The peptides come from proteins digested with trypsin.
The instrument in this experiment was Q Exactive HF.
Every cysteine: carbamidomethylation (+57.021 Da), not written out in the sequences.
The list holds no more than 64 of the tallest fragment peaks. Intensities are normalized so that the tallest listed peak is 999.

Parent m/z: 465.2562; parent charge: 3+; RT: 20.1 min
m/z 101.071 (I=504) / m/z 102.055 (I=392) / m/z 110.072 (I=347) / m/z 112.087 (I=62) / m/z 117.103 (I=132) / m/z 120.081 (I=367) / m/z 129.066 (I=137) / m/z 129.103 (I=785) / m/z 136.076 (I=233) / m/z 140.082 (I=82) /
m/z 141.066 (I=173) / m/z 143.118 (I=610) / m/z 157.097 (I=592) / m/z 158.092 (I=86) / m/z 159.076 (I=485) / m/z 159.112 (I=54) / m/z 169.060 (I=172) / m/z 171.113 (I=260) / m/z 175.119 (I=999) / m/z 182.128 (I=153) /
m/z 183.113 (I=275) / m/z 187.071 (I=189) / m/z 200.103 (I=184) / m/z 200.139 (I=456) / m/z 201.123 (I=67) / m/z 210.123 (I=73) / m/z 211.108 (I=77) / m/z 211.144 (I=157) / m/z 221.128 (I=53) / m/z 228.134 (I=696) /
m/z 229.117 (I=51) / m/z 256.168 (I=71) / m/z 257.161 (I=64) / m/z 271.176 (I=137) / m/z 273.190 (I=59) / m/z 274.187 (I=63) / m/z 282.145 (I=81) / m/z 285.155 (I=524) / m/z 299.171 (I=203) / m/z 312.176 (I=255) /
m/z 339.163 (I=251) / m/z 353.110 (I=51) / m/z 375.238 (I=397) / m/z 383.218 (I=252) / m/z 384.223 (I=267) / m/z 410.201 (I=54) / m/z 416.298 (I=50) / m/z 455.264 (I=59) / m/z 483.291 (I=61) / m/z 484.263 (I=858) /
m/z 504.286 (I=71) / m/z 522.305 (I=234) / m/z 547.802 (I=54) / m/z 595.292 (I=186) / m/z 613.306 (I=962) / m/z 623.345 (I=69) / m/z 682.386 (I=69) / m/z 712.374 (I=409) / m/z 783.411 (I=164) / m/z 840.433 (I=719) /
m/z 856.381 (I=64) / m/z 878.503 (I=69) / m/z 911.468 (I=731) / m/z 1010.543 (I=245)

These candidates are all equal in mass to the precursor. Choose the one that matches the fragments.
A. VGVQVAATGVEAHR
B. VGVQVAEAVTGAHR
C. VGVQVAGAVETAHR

VGVQVAGAVETAHR (C). Ion types: b and y; matched: 10 for A, 10 for B and 15 for C.

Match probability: 99%
Peak assignments: 101.071 immonium Q, 102.055 immonium E, 110.072 immonium H, 112.087 immonium R-NH3, 129.066 int. AG, 129.103 a2, 143.118 int. VA-CO, 157.097 b2, 158.092 y1-NH3, 171.113 int. VA, 175.119 y1, 200.103 int. AGA, 200.139 int. VQ-CO, 201.123 int. VE-CO, 211.108 int. VE-H2O, 228.134 int. VQ, 229.117 int. VE, 256.168 b3, 285.155 int. GVQ, 299.171 int. QVA, 312.176 y2, 383.218 y3, 384.223 b4, 483.291 b5, 484.263 y4, 595.292 y5-H2O, 613.306 y5, 682.386 b8, 712.374 y6, 783.411 y7, 840.433 y8, 911.468 y9, 1010.543 y10